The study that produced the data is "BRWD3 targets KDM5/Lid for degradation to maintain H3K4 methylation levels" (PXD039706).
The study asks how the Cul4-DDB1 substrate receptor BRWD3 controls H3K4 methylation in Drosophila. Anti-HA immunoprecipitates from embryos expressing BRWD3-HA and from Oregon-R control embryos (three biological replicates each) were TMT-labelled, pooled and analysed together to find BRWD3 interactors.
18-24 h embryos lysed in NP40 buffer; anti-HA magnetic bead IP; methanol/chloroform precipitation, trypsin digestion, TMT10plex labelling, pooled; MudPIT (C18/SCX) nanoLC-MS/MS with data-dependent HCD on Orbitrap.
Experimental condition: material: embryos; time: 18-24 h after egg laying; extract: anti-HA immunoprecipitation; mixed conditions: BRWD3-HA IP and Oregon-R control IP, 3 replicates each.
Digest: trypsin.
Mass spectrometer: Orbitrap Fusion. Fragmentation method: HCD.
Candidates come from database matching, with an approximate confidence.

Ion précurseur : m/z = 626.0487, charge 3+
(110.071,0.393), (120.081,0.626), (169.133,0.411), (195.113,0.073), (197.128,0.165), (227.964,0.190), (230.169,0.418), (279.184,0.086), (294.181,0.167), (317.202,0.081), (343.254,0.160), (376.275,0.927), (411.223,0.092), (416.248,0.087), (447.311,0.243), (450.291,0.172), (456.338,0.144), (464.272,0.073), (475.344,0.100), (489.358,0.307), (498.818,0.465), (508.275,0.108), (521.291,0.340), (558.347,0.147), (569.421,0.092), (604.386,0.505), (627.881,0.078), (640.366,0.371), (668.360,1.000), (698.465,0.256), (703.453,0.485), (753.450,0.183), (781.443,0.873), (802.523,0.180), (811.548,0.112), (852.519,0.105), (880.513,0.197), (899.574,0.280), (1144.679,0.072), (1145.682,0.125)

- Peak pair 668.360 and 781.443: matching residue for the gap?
  Observed 113.083, residue mass 113.084, matched to leucine or isoleucine (L/I).

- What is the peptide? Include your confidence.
  [+229.1629]-SFGFLVPPVVDLK[+229.1629]
Posterior probability: 0.99

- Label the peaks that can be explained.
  [(120.08, "Imm-F"), (169.13, "int(VP-28)"), (195.11, "int(PP)"), (197.13, "int(VP)"), (230.17, "tag ion"), (294.18, "y3-17^2"), (317.20, "b1"), (376.28, "y1"), (411.22, "int(PVVD)"), (450.29, "y6^2"), (464.27, "b2"), (489.36, "y2"), (498.82, "y7^2"), (508.28, "int(PPVVD)"), (521.29, "b3"), (604.39, "y3"), (640.37, "a4"), (668.36, "b4"), (703.45, "y4"), (753.45, "a5"), (781.44, "b5"), (802.52, "y5"), (852.52, "a6"), (880.51, "b6"), (899.57, "y6")]